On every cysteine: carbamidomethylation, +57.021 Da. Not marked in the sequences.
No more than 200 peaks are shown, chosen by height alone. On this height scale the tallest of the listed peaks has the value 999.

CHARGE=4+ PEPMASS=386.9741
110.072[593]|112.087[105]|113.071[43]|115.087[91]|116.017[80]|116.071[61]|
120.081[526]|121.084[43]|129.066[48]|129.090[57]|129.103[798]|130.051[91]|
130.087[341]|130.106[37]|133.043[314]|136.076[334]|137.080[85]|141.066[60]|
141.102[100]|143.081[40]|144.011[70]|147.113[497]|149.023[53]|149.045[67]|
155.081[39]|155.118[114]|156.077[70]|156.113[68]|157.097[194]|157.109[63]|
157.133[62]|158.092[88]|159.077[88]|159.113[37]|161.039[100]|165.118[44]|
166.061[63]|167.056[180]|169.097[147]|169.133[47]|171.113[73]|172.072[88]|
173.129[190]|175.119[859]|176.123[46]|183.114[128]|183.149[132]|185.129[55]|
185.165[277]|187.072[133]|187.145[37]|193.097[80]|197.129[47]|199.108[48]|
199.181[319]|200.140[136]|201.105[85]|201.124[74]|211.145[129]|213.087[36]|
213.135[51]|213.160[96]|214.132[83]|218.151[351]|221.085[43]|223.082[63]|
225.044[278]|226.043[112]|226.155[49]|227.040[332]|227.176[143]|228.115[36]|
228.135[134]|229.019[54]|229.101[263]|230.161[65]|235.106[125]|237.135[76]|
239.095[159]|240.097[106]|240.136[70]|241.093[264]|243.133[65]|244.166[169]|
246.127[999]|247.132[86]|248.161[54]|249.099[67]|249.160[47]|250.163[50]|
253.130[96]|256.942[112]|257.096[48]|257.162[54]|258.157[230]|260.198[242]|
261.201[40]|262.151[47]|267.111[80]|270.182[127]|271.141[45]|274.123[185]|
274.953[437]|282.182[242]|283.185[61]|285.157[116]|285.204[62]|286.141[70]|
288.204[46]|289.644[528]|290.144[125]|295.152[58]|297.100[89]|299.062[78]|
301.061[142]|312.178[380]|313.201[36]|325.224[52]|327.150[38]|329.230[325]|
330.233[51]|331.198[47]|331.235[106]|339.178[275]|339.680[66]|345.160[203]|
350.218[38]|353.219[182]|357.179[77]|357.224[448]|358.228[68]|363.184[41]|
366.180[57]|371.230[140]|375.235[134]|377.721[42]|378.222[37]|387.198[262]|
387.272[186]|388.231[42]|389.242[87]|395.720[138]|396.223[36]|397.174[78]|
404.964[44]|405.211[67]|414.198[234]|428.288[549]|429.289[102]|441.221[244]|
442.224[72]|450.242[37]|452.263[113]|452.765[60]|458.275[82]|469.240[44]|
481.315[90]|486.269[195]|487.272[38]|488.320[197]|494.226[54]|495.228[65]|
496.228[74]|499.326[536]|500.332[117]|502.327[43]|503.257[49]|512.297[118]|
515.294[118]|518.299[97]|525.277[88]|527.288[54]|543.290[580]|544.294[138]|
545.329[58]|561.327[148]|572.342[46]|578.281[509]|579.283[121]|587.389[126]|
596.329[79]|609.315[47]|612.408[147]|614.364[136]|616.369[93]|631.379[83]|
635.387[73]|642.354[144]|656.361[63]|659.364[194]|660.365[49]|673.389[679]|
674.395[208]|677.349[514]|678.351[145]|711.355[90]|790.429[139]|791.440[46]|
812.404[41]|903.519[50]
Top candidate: RTVEGVLIVHEHR
Probability: 99%
Other contenders: n/a
Mods: none
Chemical formula: C67H113N23O19
Monoisotopic mass: 1543.8583 Da
Intensity explained: 29%
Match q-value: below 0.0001
Protein: Cleavage and polyadenylation specificity factor subunit 5 (NUDT21, O43809)
Residues: 78-90
Organism: Homo sapiens
Measured neutral mass: 1543.867 Da
Residues the ladder does not order: R1-T2
Interpreted peaks: 110.072 imm(H) | 112.087 imm(R-NH3) | 157.109 y1-H2O | 158.092 y1-NH3 | 175.119 y1 | 176.123 y1 M+1 | 230.161 a2 | 258.157 b2 | 270.182 int. GVL | 286.141 int. VEG | 289.644 y4++ | 290.144 y4++ M+1 | 295.152 y2-NH3 | 312.178 y2 | 329.230 a3 | 330.233 a3 M+1 | 339.178 y5++ | 339.680 y5++ M+1 | 350.218 int. IVH | 357.224 b3 | 358.228 b3 M+1 | 366.180 int. VHE | 395.720 y6++ | 396.223 y6++ M+1 | 441.221 y3 | 442.224 y3 M+1 | 452.263 y7++ | 452.765 y7++ M+1 | 458.275 a4 | 469.240 b4-NH3 | 486.269 b4 | 487.272 b4 M+1 | 515.294 a5 | 525.277 b5-H2O | 543.290 b5 | 544.294 b5 M+1 | 578.281 y4 | 579.283 y4 M+1 | 614.364 a6 | 642.354 b6 | 677.349 y5 | 678.351 y5 M+1 | 790.429 y6 | 903.519 y7

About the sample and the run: This sample is of Homo sapiens origin. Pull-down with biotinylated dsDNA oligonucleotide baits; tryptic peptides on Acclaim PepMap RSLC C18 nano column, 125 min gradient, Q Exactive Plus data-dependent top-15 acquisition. Enzyme: trypsin. Precursors were fragmented using HCD.